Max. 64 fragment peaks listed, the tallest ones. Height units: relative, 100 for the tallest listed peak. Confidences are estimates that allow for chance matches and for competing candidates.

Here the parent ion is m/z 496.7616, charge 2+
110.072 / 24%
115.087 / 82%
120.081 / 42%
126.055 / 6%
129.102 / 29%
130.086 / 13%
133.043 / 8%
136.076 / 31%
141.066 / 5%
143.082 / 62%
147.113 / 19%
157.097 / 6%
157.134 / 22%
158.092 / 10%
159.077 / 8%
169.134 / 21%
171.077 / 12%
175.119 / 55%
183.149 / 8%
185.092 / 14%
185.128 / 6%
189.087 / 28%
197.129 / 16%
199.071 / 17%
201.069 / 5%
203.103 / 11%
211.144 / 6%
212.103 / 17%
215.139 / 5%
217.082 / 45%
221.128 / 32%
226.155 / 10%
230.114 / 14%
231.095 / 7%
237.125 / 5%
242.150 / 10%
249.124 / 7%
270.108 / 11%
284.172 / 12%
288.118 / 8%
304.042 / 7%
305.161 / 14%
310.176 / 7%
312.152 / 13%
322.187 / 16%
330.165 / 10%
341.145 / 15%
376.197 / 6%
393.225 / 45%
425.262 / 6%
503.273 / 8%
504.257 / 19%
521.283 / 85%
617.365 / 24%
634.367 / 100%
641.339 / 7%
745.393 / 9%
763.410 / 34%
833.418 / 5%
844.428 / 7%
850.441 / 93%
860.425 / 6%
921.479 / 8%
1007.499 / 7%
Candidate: AASEIQAFR (prob. 99%)
Mods: none
Formula: C43H69N13O14
Calculated monoisotopic mass: 991.5087 Da
Neutral mass: 991.509 Da
Stretches of unproven order: none
Assignments:
110.072 / 24% [none]
115.087 / 82% [a2+]
120.081 / 42% [immonium F]
126.055 / 6% [none]
129.102 / 29% [none]
130.086 / 13% [none]
133.043 / 8% [none]
136.076 / 31% [none]
141.066 / 5% [int. AS-H2O]
143.082 / 62% [b2+]
147.113 / 19% [none]
157.097 / 6% [none]
157.134 / 22% [none]
158.092 / 10% [y1-NH3+]
159.077 / 8% [int. AS]
169.134 / 21% [none]
171.077 / 12% [none]
175.119 / 55% [y1+]
183.149 / 8% [none]
185.092 / 14% [none]
185.128 / 6% [none]
189.087 / 28% [int. SE-CO]
197.129 / 16% [none]
199.071 / 17% [int. SE-H2O]
201.069 / 5% [none]
203.103 / 11% [none]
211.144 / 6% [none]
212.103 / 17% [b3-H2O+]
215.139 / 5% [none]
217.082 / 45% [int. SE]
221.128 / 32% [none]
226.155 / 10% [none]
230.114 / 14% [b3+]
231.095 / 7% [none]
237.125 / 5% [none]
242.150 / 10% [int. IQ]
249.124 / 7% [none]
270.108 / 11% [int. ASE-H2O]
284.172 / 12% [none]
288.118 / 8% [int. ASE]
304.042 / 7% [none]
305.161 / 14% [y2-NH3+]
310.176 / 7% [none]
312.152 / 13% [none]
322.187 / 16% [y2+]
330.165 / 10% [int. SEI]
341.145 / 15% [b4-H2O+]
376.197 / 6% [y3-NH3+]
393.225 / 45% [y3+]
425.262 / 6% [none]
503.273 / 8% [y4-H2O+]
504.257 / 19% [y4-NH3+]
521.283 / 85% [y4+]
617.365 / 24% [none]
634.367 / 100% [y5+]
641.339 / 7% [none]
745.393 / 9% [y6-H2O+]
763.410 / 34% [y6+]
833.418 / 5% [y7-NH3+]
844.428 / 7% [none]
850.441 / 93% [y7+]
860.425 / 6% [none]
921.479 / 8% [y8+]
1007.499 / 7% [none]

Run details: Species in the dataset: Spodoptera frugiperda and Trichoplusia ni. Sample details: strain: Sf21; material: cells; extract: tryptic peptides, high pH reversed-phase prefractionated; method: MaxQuant Andromeda peak list, HCD FTMS. Proteins were subjected to digestion with trypsin. The peak lists were processed by MaxQuant, which moves fragments of known charge to their 1+ m/z.